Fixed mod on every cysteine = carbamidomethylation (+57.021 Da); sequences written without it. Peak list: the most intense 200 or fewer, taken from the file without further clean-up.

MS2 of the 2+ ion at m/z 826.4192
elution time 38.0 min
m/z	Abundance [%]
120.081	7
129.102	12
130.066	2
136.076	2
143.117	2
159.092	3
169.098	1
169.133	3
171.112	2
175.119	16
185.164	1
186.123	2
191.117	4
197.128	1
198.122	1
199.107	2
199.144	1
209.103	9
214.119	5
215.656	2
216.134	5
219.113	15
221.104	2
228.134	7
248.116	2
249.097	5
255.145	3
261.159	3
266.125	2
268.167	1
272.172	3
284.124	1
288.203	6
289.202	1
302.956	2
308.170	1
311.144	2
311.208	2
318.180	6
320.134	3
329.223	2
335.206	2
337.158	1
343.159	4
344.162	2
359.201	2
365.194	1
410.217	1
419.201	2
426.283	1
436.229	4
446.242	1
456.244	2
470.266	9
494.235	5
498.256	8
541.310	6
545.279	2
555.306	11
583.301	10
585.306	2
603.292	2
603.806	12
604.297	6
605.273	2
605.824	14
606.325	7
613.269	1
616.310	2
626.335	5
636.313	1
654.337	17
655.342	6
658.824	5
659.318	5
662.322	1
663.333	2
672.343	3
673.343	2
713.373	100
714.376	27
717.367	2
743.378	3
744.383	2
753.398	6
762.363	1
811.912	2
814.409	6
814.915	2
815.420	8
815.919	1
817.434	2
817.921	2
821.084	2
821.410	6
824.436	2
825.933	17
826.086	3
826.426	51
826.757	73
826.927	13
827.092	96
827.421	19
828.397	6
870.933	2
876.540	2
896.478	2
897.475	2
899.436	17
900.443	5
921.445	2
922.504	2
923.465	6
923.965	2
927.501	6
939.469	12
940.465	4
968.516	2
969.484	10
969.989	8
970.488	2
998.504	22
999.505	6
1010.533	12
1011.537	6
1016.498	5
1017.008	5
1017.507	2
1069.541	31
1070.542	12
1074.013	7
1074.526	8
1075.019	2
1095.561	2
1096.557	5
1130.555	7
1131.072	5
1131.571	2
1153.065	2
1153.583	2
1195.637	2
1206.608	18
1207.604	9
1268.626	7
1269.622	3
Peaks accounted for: 175.119 (y1 +R), 272.172 (y2 +P), 359.201 (y3 +S), 545.279 (y4 +W), 616.310 (y5 +A), 713.373 (y6 +P), 828.397 (y7 +D), 899.436 (y8 +A), 998.504 (y9 +V), 1069.541 (y10 +A), 1206.608 (y11 +H), 603.806 (y11^2+), 717.367 (y13^2+ +VQ), 219.113 (b2 +FA), 318.180 (b3 +V), 446.242 (b4 +Q), 583.301 (b5 +H), 654.337 (b6 +A), 753.398 (b7 +V), 824.436 (b8 +A), 939.469 (b9 +D), 255.145 (y2-NH3), 658.824 (y12-H2O^2+), 659.318 (y12-NH3^2+), 921.445 (b9-H2O), 191.117 (a2), 555.306 (a5), 143.117 (internal AV-CO), 169.098 (internal PA), 171.112 (internal AV), 209.103 (internal HA), 228.134 (internal VQ), 266.125 (internal QH), 284.124 (internal ADP), 308.170 (internal HAV), 365.194 (internal VQH), 436.229 (internal AVQH), 120.081 (imm(F)), 159.092 (imm(W)), 655.342 (b6 iso1), 714.376 (y6 iso1), 900.443 (y8 iso1), 940.465 (b9 iso1), 999.505 (y9 iso1), 1070.542 (y10 iso1), 1207.604 (y11 iso1)
Candidate: FAVQHAVADPAWSPR, very strong
Calculated monoisotopic mass: 1650.8267 Da
Intensity explained: 42%
Bonds covered: 13 of 14
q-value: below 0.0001
Protein: Dehydrogenase (FRAAL3793, Q0RJ76)
Protein's organism: Frankia alni
Observed mass: 1650.824 Da
Order not shown by the fragments: F1-A2

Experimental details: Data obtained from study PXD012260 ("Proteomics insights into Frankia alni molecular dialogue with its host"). Sample organism: Frankia alni ACN14a. Enzyme used for proteolysis: trypsin. Spectra were acquired on Q Exactive.